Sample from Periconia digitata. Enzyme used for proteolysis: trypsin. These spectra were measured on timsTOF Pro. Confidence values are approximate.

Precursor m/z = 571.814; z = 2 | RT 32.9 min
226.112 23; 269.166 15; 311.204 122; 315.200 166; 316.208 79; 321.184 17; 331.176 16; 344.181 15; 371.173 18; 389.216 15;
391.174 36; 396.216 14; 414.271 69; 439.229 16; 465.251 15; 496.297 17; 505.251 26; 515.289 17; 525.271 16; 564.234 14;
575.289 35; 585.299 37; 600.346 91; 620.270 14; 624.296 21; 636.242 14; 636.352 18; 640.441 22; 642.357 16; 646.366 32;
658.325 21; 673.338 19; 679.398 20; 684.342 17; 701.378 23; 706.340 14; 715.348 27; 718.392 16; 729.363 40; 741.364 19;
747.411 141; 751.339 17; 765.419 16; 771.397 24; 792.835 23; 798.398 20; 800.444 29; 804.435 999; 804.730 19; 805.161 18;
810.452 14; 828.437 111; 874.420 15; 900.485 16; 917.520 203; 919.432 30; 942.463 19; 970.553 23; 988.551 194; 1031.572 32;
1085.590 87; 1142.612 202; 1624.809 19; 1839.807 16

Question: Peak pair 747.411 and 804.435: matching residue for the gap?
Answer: The two peaks differ by 57.024; this matches glycine (G), residue mass 57.021.

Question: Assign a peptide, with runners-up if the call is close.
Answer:
1. GPAIGFWVPAK, confident

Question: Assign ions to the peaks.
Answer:
- y(3), 315.200
- y(4), 414.271
- y(5), 600.346
- y(6), 747.411
- y(7), 804.435
- y(8), 917.520
- y(9), 988.551
- y(10), 1085.590
- b(5), 396.216
- b(7), 729.363
- b(8), 828.437
- y(8)-NH3, 900.485
- b(4)-H2O, 321.184
- b(6)-H2O, 525.271
- a(8), 800.444
- int AIGF, 389.216
- int GFW, 391.174

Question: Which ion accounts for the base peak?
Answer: That's y(7) at m/z 804.435, in other words the last 7 residues (GFWVPAK), charge 1+.

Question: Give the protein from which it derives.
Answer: PhoD-like phosphatase domain-containing protein (PDIGIT_LOCUS2049, A0A9W4U7C8), residues 744 to 754.